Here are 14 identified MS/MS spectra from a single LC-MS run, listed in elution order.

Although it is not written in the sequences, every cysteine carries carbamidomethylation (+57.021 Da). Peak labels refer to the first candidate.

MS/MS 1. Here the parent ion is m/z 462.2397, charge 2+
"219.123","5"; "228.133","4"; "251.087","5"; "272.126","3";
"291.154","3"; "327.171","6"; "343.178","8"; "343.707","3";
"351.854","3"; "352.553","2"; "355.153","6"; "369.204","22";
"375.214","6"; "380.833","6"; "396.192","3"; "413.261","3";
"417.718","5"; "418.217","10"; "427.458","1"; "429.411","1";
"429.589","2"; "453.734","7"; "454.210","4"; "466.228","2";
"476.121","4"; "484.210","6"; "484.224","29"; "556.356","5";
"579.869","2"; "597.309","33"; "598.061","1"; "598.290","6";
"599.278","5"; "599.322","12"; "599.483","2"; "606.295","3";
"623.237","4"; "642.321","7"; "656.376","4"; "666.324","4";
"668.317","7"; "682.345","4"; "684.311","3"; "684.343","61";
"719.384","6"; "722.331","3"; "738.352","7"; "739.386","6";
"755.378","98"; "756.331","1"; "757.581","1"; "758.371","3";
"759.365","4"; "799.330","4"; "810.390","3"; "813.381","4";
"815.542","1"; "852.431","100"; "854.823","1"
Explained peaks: y3+ +HGR = 369.204, y4+ +D = 484.224, y5+ +L = 597.309, y6+ +S = 684.343, y7+ +A = 755.378, y8+ +P = 852.431, b4+ = 327.171, y6-H2O+ = 666.324, y7-NH3+ = 738.352, y8-H2O++ = 417.718
Top hit: APASLDHGR
Estimated confidence: very high
Calculated monoisotopic mass: 922.4621 Da | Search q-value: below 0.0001 | Source protein: ABC transporter, periplasmic substrate-binding protein (BruAb1_0208, Q57FG7)

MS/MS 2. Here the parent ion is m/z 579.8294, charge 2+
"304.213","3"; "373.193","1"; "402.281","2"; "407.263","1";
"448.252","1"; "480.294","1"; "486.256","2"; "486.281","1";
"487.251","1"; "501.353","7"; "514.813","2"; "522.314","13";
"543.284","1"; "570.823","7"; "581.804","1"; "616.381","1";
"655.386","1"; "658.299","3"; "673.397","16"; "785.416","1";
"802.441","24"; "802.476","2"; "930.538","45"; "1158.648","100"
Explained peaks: y3+ +VKR = 402.281, y4+ +V = 501.353, y5+ +D = 616.381, y6+ +G = 673.397, y7+ +E = 802.441, y8+ +K = 930.538, y9++ +I = 522.314, b4+ = 486.256, b5+ +G = 543.284, b6+ +D = 658.299, y6-H2O+ = 655.386, y7-NH3+ = 785.416, precursor-H2O++ = 570.823, precursor+ = 1158.648
Top hit: DIKEGDVVKR
Estimated confidence: very high
Calculated monoisotopic mass: 1157.6404 Da | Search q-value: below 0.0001 | Source protein: ATP synthase subunit alpha (atpA, Q57B86)

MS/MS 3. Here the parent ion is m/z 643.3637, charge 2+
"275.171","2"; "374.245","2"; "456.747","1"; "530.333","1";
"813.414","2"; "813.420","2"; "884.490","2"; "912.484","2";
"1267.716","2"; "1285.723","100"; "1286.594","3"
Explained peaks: y3+ +AGK = 275.171, y4+ +V = 374.245, y6+ +GV = 530.333, b8+ = 813.420, b9+ +V = 912.484, b9++ = 456.747, a9+ = 884.490, precursor+ = 1285.723
Top hit: RALEQSAGVVAGK
Estimated confidence: high
Calculated monoisotopic mass: 1284.7150 Da | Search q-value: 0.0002 | Source protein: Kinesin (BruAb1_1029, Q57DA5)

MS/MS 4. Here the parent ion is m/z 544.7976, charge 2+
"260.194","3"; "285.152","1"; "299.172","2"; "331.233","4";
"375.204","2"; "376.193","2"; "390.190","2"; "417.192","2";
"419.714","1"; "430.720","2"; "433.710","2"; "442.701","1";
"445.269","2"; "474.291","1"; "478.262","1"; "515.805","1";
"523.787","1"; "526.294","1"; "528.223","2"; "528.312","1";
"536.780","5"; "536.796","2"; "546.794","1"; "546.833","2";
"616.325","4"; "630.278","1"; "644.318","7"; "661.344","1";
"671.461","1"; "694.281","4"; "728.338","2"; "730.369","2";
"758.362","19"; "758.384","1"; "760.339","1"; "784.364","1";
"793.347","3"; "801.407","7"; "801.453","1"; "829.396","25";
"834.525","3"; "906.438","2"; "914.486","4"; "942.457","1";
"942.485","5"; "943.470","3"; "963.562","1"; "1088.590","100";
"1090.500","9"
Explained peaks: y2+ +LK = 260.194, y3+ +A = 331.233, y4+ +N = 445.269, y8+ = 801.453, b3+ +RME = 417.192, b6+ +GAV = 644.318, b7+ +N = 758.362, b8+ +A = 829.396, b9+ +L = 942.485, y9-H2O+ = 914.486, b5-NH3+ = 528.223, a6+ = 616.325, a7+ = 730.369, a8+ = 801.407, precursor+ = 1088.590, internal NAL = 299.172
Top hit: RMEGAVNALK
Estimated confidence: very high
Calculated monoisotopic mass: 1087.5808 Da | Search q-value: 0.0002 | Source protein: Ribosome-recycling factor (frr, Q57CY0)

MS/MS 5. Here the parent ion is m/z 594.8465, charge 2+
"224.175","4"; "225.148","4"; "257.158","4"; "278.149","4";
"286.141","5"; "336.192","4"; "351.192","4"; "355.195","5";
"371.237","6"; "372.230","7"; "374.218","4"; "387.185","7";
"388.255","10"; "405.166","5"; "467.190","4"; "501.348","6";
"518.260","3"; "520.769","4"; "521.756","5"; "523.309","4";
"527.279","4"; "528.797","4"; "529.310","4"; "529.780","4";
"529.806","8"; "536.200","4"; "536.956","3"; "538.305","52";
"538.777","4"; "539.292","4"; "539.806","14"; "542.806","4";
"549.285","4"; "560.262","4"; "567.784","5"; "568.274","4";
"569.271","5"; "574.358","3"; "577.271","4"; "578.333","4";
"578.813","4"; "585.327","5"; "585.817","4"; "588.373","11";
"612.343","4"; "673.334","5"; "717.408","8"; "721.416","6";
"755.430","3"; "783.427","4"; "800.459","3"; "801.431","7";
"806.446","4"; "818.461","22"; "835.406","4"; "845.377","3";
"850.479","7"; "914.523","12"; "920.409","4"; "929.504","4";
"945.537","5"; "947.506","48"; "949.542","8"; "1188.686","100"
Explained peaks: y3+ +IQK = 388.255, y4+ +L = 501.348, y5+ +S = 588.373, y6+ +E = 717.408, y7+ +T = 818.461, y8+ +E = 947.506, y9++ +K = 538.305, b7+ = 801.431, b8+ +I = 914.523, y7-H2O+ = 800.459, y8-H2O+ = 929.504, b2-H2O+ = 224.175, b7-H2O+ = 783.427, precursor+ = 1188.686
Top hit: IKETESLIQK
Estimated confidence: very high
Calculated monoisotopic mass: 1187.6762 Da | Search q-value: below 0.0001 | Source protein: ABC transporter, ATP-binding protein (BruAb1_0711, Q57E48)

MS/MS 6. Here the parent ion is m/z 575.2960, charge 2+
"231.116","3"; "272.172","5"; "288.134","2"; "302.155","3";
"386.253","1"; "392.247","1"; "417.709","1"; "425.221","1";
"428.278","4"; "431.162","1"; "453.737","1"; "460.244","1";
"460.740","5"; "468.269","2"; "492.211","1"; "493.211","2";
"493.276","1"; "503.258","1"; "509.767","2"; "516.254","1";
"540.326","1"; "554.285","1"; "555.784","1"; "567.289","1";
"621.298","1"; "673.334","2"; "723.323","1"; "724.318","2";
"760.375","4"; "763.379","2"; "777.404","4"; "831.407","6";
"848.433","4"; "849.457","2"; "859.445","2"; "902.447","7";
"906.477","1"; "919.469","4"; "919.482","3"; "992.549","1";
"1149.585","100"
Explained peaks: y2+ +PR = 272.172, y3+ +R = 428.278, y6+ +SFD = 777.404, y7+ +A = 848.433, y8+ +A = 919.469, y8++ = 460.244, y9++ +V = 509.767, b2+ +MV = 231.116, b3+ +A = 302.155, y5-NH3+ = 673.334, y6-NH3+ = 760.375, y7-NH3+ = 831.407, y8-NH3+ = 902.447, precursor+ = 1149.585, internal FDRP = 516.254
Top hit: MVAASFDRPR
Estimated confidence: very high
Calculated monoisotopic mass: 1148.5761 Da | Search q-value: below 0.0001 | Source protein: Lipoprotein (BruAb1_1786, Q57B81)

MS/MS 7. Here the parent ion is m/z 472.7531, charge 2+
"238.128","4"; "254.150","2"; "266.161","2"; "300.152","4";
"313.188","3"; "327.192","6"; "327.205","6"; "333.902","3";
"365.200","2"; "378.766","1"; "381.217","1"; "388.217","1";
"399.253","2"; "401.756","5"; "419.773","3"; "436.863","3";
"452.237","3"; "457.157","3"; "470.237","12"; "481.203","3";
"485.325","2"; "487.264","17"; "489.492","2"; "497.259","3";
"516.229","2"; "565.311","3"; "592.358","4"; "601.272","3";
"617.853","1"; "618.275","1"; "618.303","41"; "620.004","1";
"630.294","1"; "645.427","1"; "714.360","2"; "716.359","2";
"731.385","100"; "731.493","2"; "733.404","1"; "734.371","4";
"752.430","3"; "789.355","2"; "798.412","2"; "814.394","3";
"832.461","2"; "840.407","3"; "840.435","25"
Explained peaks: y4+ = 487.264, y5+ +M = 618.303, y6+ +L = 731.385, b3+ +NVL = 327.205, y4-NH3+ = 470.237, y5-NH3+ = 601.272, y6-NH3+ = 714.360
Top hit: NVLMNPTR
Estimated confidence: high
Calculated monoisotopic mass: 943.4909 Da | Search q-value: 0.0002 | Source protein: 3-phosphoshikimate 1-carboxyvinyltransferase (aroA, P0C100)

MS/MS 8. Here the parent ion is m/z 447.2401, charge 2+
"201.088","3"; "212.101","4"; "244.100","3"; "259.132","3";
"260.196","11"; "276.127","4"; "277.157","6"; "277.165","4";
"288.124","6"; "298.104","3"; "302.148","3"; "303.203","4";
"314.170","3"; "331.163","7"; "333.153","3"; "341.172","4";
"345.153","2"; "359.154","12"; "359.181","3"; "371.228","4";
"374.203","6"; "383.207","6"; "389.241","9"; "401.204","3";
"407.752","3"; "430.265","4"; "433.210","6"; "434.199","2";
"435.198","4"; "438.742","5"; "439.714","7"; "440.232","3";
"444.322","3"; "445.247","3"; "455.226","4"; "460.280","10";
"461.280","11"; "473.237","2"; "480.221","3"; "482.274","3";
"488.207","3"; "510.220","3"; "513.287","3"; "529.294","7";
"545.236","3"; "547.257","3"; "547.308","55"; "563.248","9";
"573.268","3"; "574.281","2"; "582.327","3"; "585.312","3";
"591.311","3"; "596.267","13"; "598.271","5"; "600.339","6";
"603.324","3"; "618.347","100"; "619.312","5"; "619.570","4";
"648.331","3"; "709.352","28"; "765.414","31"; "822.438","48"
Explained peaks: y2+ +LK = 260.196, y3+ +E = 389.241, y4+ +A = 460.280, y5+ +S = 547.308, y6+ +A = 618.347, y7+ +F = 765.414, y7++ = 383.207, y8+ +G = 822.438, b5+ = 434.199, y3-H2O+ = 371.228, y5-H2O+ = 529.294, y6-H2O+ = 600.339, y7-H2O++ = 374.203, internal AE = 201.088, internal AEL = 314.170, internal ASAE = 359.154, internal SAEL = 401.204
Top hit: AGFASAELK
Estimated confidence: very high
Calculated monoisotopic mass: 892.4654 Da | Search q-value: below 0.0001 | Source protein: tRNA (cytidine/uridine-2'-O-)-methyltransferase TrmJ (trmJ, Q57CU5)

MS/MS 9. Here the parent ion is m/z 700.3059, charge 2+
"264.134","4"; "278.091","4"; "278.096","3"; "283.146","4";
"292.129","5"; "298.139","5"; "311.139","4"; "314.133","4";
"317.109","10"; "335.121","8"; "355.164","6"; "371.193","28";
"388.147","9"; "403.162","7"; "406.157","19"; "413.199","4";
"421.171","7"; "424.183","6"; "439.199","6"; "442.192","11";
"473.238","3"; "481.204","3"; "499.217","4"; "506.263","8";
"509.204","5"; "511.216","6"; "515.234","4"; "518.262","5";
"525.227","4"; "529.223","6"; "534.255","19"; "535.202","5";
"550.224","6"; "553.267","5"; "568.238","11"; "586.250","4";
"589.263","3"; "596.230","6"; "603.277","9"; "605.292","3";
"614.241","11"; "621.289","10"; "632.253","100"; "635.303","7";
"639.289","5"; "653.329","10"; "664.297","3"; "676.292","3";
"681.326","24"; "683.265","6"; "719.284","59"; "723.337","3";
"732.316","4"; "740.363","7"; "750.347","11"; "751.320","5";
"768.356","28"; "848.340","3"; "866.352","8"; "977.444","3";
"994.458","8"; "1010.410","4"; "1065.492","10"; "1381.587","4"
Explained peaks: y3+ +SGD = 278.096, y4+ +G = 335.121, y5+ +A = 406.157, y6+ +E = 535.202, y7+ +P = 632.253, y8+ +S = 719.284, y9+ +F = 866.352, b3+ +LEQ = 371.193, b4+ +Y = 534.255, b5+ +F = 681.326, b6+ +S = 768.356, b8+ +PE = 994.458, b9+ +A = 1065.492, y4-H2O+ = 317.109, y5-H2O+ = 388.147, y7-H2O+ = 614.241, y9-H2O+ = 848.340, b5-NH3+ = 664.297, b6-H2O+ = 750.347, b6-NH3+ = 751.320, a4+ = 506.263, a5+ = 653.329, a6+ = 740.363, internal QY-CO = 264.134, internal YF-CO = 283.146, internal QY = 292.129, internal PEA = 298.139, internal YF = 311.139, internal SPE = 314.133, internal PEAG = 355.164, internal EQY-H2O = 403.162, internal EQY = 421.171, internal QYF = 439.199, internal PEAGS = 442.192, internal PEAGSG = 499.217, internal EQYF = 568.238
Top hit: LEQYFSPEAGSGD
Estimated confidence: very high
Calculated monoisotopic mass: 1398.5939 Da | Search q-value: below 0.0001 | Source protein: Ferredoxin (fdxA, Q57BB5)

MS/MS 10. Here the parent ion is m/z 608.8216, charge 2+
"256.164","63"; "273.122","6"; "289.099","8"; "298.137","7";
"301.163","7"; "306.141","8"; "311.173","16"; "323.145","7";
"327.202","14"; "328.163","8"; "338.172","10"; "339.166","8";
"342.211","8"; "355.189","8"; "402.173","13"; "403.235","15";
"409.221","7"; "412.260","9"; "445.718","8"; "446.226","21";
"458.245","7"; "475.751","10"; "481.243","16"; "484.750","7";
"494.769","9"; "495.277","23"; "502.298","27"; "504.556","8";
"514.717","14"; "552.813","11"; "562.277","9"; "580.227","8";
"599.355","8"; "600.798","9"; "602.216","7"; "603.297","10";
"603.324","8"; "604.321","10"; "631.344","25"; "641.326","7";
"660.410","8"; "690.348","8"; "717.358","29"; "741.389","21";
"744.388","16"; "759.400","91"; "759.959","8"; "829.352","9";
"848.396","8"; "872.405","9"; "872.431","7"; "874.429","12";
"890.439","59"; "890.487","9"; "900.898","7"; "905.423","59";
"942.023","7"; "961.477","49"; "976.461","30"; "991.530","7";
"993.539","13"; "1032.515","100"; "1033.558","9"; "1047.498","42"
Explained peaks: y3+ +IDR = 403.235, y4+ +V = 502.298, y5+ +E = 631.344, y6+ +Q = 759.400, y7+ +M = 890.439, y7++ = 445.718, y8+ +A = 961.477, y8++ = 481.243, y9+ +A = 1032.515, b3+ +AIA = 256.164, b4+ +A = 327.202, b5+ +M = 458.245, y2-NH3+ = 273.122, y6-H2O+ = 741.389, y7-H2O+ = 872.431
Top hit: AIAAMQEVIDR
Estimated confidence: very high
Calculated monoisotopic mass: 1215.6282 Da | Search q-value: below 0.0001 | Source protein: Outer membrane protein assembly factor BamD (comL, Q57C87)
Apparently also in the isolation window: AVAAGMNPMDLK [z=2] - y6+ = 717.358, y7+ = 848.396, y8+ = 905.423, y9+ = 976.461, y10+ = 1047.498

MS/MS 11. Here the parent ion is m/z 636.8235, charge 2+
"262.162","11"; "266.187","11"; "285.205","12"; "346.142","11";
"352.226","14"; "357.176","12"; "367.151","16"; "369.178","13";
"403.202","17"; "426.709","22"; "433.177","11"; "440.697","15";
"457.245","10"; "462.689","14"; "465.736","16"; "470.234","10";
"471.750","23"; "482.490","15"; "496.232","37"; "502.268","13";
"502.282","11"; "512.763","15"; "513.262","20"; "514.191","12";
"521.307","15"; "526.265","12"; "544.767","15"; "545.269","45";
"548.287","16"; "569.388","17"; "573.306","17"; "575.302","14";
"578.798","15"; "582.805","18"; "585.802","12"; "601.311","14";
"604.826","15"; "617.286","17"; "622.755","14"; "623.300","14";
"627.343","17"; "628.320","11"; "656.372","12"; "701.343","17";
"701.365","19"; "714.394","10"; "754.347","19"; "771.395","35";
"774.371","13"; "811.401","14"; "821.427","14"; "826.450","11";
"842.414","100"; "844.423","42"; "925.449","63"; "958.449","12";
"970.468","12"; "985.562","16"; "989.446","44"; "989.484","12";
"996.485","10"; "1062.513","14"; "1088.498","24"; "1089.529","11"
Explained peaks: y7+ = 842.414, y8+ +M(+15.99) = 989.446, y9+ +V = 1088.498, y9++ = 544.767, y10++ +L = 601.311, b5+ = 502.268, b6+ +A = 573.306, b8+ +FT = 821.427, y6-NH3+ = 754.347, y8-CH4SO+ = 925.449, y9-CH4SO++ = 512.763, b3-H2O+ = 266.187, b7-CH4SO+ = 656.372, precursor-CH4SO++ = 604.826, precursor-NH3++ = 628.320
Top hit: ALVM(+15.99)AAFTNYR
Estimated confidence: very high
Calculated monoisotopic mass: 1271.6332 Da | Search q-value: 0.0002 | Source protein: Outer membrane protein assembly factor BamD (comL, Q57C87)

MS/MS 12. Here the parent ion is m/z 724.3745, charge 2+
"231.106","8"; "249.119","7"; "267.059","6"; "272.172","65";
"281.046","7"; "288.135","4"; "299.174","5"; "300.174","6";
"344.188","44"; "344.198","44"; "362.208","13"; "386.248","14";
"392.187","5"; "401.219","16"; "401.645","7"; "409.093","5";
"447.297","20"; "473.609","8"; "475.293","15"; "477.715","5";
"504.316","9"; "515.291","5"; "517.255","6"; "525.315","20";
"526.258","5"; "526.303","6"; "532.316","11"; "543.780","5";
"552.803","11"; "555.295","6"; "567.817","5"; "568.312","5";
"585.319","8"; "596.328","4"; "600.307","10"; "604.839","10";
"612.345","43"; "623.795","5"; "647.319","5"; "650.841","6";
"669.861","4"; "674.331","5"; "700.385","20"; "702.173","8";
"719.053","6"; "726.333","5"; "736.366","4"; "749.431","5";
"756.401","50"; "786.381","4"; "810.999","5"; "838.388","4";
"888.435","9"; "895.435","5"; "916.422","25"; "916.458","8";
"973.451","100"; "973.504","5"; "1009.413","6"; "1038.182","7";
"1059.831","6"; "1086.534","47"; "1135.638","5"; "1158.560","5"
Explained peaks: y2+ +PR = 272.172, y5+ +PGV = 525.315, y6+ +S = 612.345, y8+ +GS = 756.401, y9+ +C = 916.422, y10+ +G = 973.451, y11+ +L = 1086.534, y11++ = 543.780, y12++ +L = 600.307, y13++ +T = 650.841, b2+ +FT = 249.119, b3+ +L = 362.208, b4+ +L = 475.293, b5+ +G = 532.316, b3-H2O+ = 344.198, b6-H2O+ = 674.331, b12-H2O+ = 1158.560, a4+ = 447.297, a5+ = 504.316
Top hit: FTLLGCGSSPGVPR
Estimated confidence: very high
Calculated monoisotopic mass: 1446.7289 Da | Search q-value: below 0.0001 | Source protein: Metallo-beta-lactamase domain-containing protein (BruAb1_1003, Q57DD1)

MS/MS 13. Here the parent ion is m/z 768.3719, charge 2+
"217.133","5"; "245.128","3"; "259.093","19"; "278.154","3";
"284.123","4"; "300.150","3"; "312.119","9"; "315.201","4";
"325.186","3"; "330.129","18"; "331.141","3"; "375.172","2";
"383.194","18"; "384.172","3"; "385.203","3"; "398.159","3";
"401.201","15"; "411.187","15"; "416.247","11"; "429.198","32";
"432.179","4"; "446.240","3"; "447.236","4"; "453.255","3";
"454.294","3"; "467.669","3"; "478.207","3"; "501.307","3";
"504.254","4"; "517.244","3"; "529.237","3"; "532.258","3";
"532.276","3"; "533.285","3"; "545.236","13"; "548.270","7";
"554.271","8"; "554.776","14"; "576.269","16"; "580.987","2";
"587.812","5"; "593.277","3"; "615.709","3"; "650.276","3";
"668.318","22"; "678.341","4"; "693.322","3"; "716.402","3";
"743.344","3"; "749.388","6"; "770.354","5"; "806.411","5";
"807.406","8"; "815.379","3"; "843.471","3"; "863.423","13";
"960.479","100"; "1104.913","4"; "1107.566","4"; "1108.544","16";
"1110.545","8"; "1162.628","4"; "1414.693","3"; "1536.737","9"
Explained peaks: y4+ = 416.247, y6+ +FD = 678.341, y7+ +A = 749.388, y8+ +G = 806.411, y9+ +G = 863.423, y10+ +P = 960.479, y11+ +F = 1107.566, y11++ = 554.271, b2+ +EE = 259.093, b3+ +A = 330.129, b4+ +V = 429.198, b5+ +F = 576.269, b3-H2O+ = 312.119, b4-H2O+ = 411.187, a4+ = 401.201, a5+ = 548.270, internal FP-CO = 217.133, internal FP = 245.128, internal PGGAFD = 545.236
Top hit: EEAVFPGGAFDPTAK
Estimated confidence: very high
Calculated monoisotopic mass: 1534.7304 Da | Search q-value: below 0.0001 | Source protein: Glycine dehydrogenase (decarboxylating) (gcvP, P62920)

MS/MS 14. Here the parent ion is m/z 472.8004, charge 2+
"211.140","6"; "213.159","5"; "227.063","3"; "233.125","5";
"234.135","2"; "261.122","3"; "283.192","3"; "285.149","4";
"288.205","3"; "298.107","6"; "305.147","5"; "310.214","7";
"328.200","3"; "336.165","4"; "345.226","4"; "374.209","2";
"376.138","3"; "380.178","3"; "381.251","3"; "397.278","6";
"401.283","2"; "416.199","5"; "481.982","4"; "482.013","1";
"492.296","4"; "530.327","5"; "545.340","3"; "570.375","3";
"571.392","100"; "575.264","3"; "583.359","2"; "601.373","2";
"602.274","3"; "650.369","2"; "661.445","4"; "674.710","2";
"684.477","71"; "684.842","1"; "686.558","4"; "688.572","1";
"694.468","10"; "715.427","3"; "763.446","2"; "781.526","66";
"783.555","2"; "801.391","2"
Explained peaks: y2+ +LR = 288.205, y3+ +I = 401.283, y5+ +VA = 571.392, y6+ +L = 684.477, y7+ +P = 781.526, b2+ +YP = 261.122, b3+ +L = 374.209, a2+ = 233.125, internal LV = 213.159, internal PLV = 310.214, internal PLVA = 381.251, internal LVAI = 397.278
Top hit: YPLVAILR
Estimated confidence: very high
Calculated monoisotopic mass: 943.5855 Da | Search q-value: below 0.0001 | Source protein: 2-dehydro-3-deoxyphosphogalactonate aldolase, hypothetical (BruAb2_0295, Q579F5)

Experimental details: The sample derives from Brucella abortus. Recorded for this sample: material: cell lysate; extract: Strep-tag affinity pull-down of MpcA (MagStrep XT beads). The protease used was trypsin. Source instrument: timsTOF Pro.